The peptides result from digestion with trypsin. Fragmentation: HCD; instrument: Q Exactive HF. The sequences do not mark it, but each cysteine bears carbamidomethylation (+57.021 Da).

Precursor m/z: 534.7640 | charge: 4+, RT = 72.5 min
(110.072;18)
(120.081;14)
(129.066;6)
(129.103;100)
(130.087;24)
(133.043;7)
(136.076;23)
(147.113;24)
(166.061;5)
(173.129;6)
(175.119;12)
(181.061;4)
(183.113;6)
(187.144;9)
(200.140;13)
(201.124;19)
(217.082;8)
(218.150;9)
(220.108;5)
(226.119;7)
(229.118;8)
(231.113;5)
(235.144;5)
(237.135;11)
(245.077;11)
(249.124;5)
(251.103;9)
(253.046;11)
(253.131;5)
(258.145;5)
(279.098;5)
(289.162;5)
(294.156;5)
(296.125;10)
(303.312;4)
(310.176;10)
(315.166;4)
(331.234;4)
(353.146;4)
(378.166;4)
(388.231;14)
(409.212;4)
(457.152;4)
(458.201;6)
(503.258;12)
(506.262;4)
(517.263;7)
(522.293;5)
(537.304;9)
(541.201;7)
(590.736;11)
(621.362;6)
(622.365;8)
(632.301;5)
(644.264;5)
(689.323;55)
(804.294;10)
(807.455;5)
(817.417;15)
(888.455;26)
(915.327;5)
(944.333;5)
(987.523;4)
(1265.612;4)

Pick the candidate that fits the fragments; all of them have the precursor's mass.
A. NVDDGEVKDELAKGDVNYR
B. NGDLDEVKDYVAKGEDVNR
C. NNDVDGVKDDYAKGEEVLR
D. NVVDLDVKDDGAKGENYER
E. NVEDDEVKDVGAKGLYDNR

Answer: B
How many b and y ions match? 1 for A, 11 for B, 1 for C, 1 for D and 2 for E.

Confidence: high
Fragment assignments: 175.119 y1, 289.162 y2, 388.231 y3, 503.258 y4, 632.301 y5, 689.323 y6, 817.417 y7, 409.212 y7++, 888.455 y8, 987.523 y9, 1265.612 y11, 315.166 int. KGE, 378.166 int. DYV, 506.262 int. VKDY, 136.076 immonium Y